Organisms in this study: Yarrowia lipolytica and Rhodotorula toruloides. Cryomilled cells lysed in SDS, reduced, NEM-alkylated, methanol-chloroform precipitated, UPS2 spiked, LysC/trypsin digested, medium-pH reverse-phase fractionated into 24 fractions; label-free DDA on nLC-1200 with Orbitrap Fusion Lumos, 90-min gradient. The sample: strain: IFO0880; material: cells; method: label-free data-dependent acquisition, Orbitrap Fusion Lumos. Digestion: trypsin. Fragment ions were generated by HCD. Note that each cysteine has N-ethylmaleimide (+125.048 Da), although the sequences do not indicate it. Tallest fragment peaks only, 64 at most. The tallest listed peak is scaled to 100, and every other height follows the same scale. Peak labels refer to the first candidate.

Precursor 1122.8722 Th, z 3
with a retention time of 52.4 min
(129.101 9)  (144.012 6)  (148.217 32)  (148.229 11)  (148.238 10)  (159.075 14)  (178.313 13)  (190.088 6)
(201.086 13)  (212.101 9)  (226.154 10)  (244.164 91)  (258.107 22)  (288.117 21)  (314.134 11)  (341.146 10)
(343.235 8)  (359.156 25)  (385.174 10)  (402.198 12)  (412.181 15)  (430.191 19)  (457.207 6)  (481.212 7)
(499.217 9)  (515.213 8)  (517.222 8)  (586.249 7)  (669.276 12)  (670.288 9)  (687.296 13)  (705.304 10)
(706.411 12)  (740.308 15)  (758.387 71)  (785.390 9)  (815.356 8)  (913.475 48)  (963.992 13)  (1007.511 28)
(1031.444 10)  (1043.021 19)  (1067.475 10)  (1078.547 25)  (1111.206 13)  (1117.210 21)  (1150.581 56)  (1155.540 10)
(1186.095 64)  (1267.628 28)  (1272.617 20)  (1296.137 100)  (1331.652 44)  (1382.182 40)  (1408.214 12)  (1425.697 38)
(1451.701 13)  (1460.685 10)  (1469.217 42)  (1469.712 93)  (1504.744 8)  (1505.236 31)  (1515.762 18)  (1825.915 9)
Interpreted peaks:
244.164 → y2
343.235 → y3
706.411 → y6
1515.762 → y14
758.387 → y14++
1825.915 → y17
913.475 → y17++
963.992 → y18++
1007.511 → y19++
1043.021 → y20++
1078.547 → y21++
1150.581 → y23++
1186.095 → y24++
1267.628 → y25++
1296.137 → y26++
1331.652 → y27++
1382.182 → y28++
1425.697 → y29++
1469.217 → y30++
1504.744 → y31++
159.075 → b2
288.117 → b3
359.156 → b4
430.191 → b5
517.222 → b6
705.304 → b8
1067.475 → b12
129.101 → y1-H2O
226.154 → y2-H2O
1460.685 → y30-NH3++
341.146 → b4-H2O
412.181 → b5-H2O
499.217 → b6-H2O
586.249 → b7-H2O
687.296 → b8-H2O
815.356 → b10-H2O
402.198 → a5
1117.210 → precursor-NH3+++
201.086 → int EA
212.101 → int PN
258.107 → int GEA
1469.712 → y30++ iso1
Top hit: TGEAASSTAGYAGSAASTPNVPGGPTREDYVTVPK, probability 99%
Elemental formula: C143H224N40O54 | Calculated mass: 3365.6012 Da | Precursor error: -1.9 ppm | Share of listed intensity explained: 81% | Cleavages seen: 20 of 34 | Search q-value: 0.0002 | Protein: BY PROTMAP: gi|472586274|gb|EMS23802.1| heat shock transcription factor [Rhodosporidium toruloides NP11] gi|647397640|emb|CDR40844.1| RHTO0S05e07866g1_1 [Rhodosporidium toruloides] (FGENESH: predicted gene_12.184, A0A0K3CMF8) | Position in protein: 268-302 | Taxon: Rhodotorula toruloides | Precursor neutral mass: 3365.595 Da